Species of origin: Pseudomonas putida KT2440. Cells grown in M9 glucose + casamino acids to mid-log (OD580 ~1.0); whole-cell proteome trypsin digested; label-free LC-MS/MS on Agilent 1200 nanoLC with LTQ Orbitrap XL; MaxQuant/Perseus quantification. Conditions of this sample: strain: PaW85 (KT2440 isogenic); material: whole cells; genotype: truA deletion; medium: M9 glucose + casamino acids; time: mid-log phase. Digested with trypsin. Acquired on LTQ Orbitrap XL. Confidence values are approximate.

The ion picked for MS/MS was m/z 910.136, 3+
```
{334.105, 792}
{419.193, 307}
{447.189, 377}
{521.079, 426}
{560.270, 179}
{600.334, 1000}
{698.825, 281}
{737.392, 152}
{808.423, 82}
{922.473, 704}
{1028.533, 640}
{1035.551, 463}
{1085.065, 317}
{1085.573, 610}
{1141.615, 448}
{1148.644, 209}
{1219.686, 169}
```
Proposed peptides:
- MSDILLSANHADQLALINAHPDLAGK (prob. 90%)
Mods: none
Monoisotopic mass: 2727.4014 Da
Backbone bonds with an ion: 12 of 25
From protein: 2-oxo-4-hydroxy-4-carboxy-5-ureidoimidazoline decarboxylase (pucL, Q88F12)
Protein positions: 54-79
Observed mass: 2727.386 Da
Labelled peaks: 600.33 (y6); 737.39 (y7); 808.42 (y8); 922.47 (y9); 1035.55 (y10); 1148.64 (y11); 1219.69 (y12); 1028.53 (y20^2); 1085.07 (y21^2); 1141.62 (y22^2); 334.11 (b3); 447.19 (b4); 560.27 (b5); 698.83 (b13^2); 419.19 (a4); 1085.57 (y21^2+i)